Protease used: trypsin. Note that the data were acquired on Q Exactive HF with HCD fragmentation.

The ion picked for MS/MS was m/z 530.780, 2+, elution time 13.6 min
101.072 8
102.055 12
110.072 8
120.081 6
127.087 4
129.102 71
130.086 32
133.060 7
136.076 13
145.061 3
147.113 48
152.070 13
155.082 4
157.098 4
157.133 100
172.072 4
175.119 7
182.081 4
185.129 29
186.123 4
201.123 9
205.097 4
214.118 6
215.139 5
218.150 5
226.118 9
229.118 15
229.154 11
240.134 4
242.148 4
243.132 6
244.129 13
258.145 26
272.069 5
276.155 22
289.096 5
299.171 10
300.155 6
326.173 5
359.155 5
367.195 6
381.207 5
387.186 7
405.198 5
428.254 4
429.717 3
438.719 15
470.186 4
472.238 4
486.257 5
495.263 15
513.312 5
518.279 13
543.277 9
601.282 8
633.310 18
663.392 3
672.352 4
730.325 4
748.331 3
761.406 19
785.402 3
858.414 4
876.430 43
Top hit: ALDKDLEEK
Reliability: 99%
Competing matches: none
Modified residues: none; Chemical formula: C45H77N11O18; Calculated monoisotopic mass: 1059.5448 Da; Bond coverage: 8 of 8; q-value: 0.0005; Order not fixed by the main ion series: none
Fragment ions:
a2 157.133
y1-H2O 129.102
y1 147.113
y7 876.430
y1-NH3 130.086
b2 185.129
y2-H2O 258.145
y2 276.155
y6 761.406
y5 633.310
y7++ 438.719
LD internal 229.118
y8++ 495.263
DK internal 244.129
y4 518.279
imm(E) 102.055
LD-CO internal 201.123
b5 543.277
y3-H2O 387.186
LE internal 243.132
b3 300.155
y8-H2O++ 486.257
y6++ 381.207
y3 405.198
LE-CO internal 215.139
DKD internal 359.155
y7-H2O 858.414
LDKD internal 472.238
b4 428.254
b7 785.402
y7-H2O++ 429.717